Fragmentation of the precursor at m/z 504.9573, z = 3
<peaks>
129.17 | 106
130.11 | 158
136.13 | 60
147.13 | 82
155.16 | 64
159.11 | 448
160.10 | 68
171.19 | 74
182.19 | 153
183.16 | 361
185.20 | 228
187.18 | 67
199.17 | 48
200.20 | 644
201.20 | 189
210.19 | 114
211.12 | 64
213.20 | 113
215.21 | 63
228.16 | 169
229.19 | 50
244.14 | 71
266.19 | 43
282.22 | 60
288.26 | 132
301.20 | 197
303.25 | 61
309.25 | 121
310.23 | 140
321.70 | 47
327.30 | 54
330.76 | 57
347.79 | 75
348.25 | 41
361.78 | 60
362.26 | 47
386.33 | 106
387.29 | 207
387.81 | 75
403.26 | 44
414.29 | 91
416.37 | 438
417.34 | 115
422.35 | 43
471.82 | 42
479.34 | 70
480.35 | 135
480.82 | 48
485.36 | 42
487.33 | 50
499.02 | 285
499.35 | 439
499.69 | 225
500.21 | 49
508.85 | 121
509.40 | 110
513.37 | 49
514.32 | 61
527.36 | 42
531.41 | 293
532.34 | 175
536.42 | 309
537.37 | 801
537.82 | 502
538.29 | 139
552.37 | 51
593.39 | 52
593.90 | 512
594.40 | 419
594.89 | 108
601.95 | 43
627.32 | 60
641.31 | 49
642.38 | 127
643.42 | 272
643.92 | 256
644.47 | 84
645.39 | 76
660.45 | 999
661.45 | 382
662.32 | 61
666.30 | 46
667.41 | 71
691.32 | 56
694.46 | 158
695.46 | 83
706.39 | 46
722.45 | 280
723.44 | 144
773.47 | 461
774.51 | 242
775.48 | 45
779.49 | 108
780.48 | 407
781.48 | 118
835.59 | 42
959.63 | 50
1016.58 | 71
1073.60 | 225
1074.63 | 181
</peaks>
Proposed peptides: {"QVVLGGWIEDLRK": "99%"}
Elemental formula: C69H113N19O19
Monoisotopic mass: 1511.8460 Da
Precursor error: +2.7 ppm
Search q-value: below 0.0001
Protein match: Aspartate--tRNA ligase (aspS, A9A4I4)
Taxon: Nitrosopumilus maritimus
Observed mass: 1511.850 Da
Stretches of unproven order: Q1-V2
Peak annotations: 129.17 is y1-H2O; 130.11 is y1-NH3; 147.13 is y1; 159.11 is imm W; 200.20 is a2; 210.19 is b2-H2O; 228.16 is b2; 266.19 is y4²⁺; 303.25 is y2; 309.25 is b3-H2O; 310.23 is b3-NH3; 327.30 is b3; 330.76 is y5²⁺; 361.78 is b7-H2O²⁺; 387.29 is y6²⁺; 416.37 is y3; 417.34 is y3 iso1; 422.35 is b4-H2O; 479.34 is b5-H2O; 480.35 is y7²⁺ or b5-NH3; 499.35 is p-H2O³⁺; 508.85 is y8²⁺; 513.37 is y4-H2O; 514.32 is y4-NH3; 531.41 is y4; 536.42 is b6-H2O; 537.37 is y9²⁺; 593.90 is y10²⁺; 642.38 is y5-H2O; 643.42 is y11²⁺ or y5-NH3; 660.45 is y5; 661.45 is y5 iso1; 722.45 is b7-H2O; 723.44 is b7-H2O iso1; 773.47 is y6; 774.51 is y6 iso1; 959.63 is y7; 1016.58 is y8; 1073.60 is y9; 1074.63 is y9 iso1

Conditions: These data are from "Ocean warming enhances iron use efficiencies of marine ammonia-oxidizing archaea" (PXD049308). Organism: Nitrosopumilus maritimus SCM1. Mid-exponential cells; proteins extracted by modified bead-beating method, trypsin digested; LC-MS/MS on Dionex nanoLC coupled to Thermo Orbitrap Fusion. Recorded for this sample: strain: SCM1; material: whole cells; medium: trace metal clean medium with 1 mM ammonia. Enzymatic digestion was performed using trypsin. The measurements were made on Orbitrap Fusion. Expect fragment mass errors of up to 0.5 m/z.